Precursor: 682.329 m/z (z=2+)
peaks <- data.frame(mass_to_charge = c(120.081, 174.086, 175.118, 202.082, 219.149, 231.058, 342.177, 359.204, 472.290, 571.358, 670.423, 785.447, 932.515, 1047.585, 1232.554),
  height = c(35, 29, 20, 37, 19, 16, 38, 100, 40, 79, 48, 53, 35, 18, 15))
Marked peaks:
120.081 immonium F
174.086 a2
175.118 y1
202.082 b2
342.177 y3-17
359.204 y3
472.290 y4
571.358 y5
670.423 y6
785.447 y7
932.515 y8
Peptide call: NSDDFDVVIPSR [firm, 99%]
Intensity explained: 88%; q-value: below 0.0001; Source protein: Beta sliding clamp (dnaN, O06672); Neutral mass: 1362.643 Da

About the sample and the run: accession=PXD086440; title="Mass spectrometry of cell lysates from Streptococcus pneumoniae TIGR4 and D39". Species listed for the study: Streptococcus pneumoniae TIGR4 and Streptococcus pneumoniae D39. Proteolysis: trypsin. Source instrument: Q Exactive HF.